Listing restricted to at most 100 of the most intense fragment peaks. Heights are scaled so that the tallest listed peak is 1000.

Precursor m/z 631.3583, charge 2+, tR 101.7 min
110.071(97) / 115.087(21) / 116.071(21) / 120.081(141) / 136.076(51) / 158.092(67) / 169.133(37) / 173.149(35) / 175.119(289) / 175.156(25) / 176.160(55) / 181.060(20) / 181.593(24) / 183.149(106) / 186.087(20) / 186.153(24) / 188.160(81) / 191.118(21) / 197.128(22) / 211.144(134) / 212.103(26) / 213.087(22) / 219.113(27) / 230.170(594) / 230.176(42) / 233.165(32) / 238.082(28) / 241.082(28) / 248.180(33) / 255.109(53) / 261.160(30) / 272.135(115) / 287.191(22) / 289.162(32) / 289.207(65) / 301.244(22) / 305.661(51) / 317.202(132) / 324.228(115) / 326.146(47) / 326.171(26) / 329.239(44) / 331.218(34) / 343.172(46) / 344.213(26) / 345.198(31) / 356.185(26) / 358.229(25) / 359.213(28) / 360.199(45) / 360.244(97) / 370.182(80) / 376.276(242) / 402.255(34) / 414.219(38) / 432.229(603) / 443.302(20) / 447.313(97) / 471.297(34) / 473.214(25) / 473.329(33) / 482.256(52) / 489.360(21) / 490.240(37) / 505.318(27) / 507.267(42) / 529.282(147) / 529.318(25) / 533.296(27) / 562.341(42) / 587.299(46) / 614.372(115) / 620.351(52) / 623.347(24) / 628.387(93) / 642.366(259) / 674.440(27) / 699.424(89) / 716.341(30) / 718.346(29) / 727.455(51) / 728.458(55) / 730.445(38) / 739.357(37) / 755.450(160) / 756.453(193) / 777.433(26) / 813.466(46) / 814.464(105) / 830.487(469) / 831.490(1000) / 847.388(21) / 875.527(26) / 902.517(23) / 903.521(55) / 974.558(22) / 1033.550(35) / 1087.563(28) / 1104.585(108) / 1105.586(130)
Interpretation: [TMT6plex]-SDPILFANR
Confidence: firm
Modifications: a TMT 6/10/11-plex tag on the N-terminus; Precursor error: -0.7 ppm; Share of listed intensity explained: 45%; Bonds covered: 8 of 8; Neutral mass: 1260.702 Da
Assigned peaks: {"imm(F)": 120.081, "y1-NH3": 158.092, "y1": 175.119, "tag ion": 230.170, "y2-NH3": 272.135, "y2": 289.162, "a1": 289.207, "b1": 317.202, "int PIL": 324.228, "int DPI": 326.171, "y3-NH3": 343.172, "y3": 360.199, "b2-H2O": 414.219, "b2": 432.229, "int PILF": 471.297, "y4-NH3": 490.240, "y4": 507.267, "b3": 529.282, "a4": 614.372, "y5": 620.351, "b4": 642.366, "a5": 727.455, "b5": 755.450, "y7-NH3": 813.466, "y7": 830.487, "b6": 902.517}

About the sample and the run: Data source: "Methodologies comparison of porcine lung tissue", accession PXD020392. Species of origin: Sus scrofa domesticus. The study compares lung proteomes of control pigs and pigs that breathed hydrogen sulfide, using this as a test case for MS2, SPS-MS3 and real-time-search MS3 acquisition of TMT-labelled peptides. All conditions are pooled in one TMT 11-plex, so each run holds a mix of control and H2S samples and differs only in acquisition method. Lung proteins extracted by boiling in SDS/NP-40 lysis buffer, BCA and in-gel quantitation, TMT 11-plex labelling, peptide fractionation, Orbitrap LC-MS with MS2, SPS-MS3 or RTS-MS3 acquisition. The sample: material: lung tissue; tmt mix: control and hydrogen sulfide inhalation lung samples; fraction: fraction 4. For digestion, trypsin was used. The instrument in this experiment was Orbitrap Fusion Lumos; ions were fragmented by HCD.